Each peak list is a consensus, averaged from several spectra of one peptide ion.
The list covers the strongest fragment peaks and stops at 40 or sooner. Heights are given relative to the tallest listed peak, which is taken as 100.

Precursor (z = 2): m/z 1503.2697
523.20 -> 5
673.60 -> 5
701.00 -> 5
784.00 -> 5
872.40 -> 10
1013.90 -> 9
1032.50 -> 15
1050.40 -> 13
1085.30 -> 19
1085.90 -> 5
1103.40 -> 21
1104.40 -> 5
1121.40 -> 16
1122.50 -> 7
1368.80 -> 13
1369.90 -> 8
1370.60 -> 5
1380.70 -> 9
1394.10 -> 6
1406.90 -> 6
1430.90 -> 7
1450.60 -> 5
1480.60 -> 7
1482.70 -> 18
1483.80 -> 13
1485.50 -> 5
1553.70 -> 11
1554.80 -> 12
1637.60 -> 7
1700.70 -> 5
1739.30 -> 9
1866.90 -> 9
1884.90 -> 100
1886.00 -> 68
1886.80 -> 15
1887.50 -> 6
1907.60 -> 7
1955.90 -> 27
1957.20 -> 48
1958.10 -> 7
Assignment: TTAAAC[Carbamidomethyl]LMTEAPSFANPTALAELSIQVVK
P(correct): 90%
Modified residues: carbamidomethylation on C6
Calculated monoisotopic mass: 3004.5249 Da
Share of listed intensity explained: 61%
Bond coverage: 6 of 28
Stretches of unproven order: T1-E10, P12-S13, P17-K29
What each peak is: y13+ (1368.80) | y14+ (1482.70) | y15+ (1553.70) | y16+ (1700.70) | y18+ (1884.90) | y19+ (1955.90) | b10+ (1050.40) | b11+ (1121.40) | b16+ (1637.60) | y18-H2O+ (1866.90) | b11-H2O+ (1103.40) | b11-H2O+ isotope (1104.40) | b11+ isotope (1122.50) | y13+ isotope (1369.90) | y14+ isotope (1483.80) | y15+ isotope (1554.80) | y18+ isotope (1886.00)

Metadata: Source species: Escherichia coli. Fragmentation was carried out by CID. Expect fragment mass errors of up to 0.5 m/z.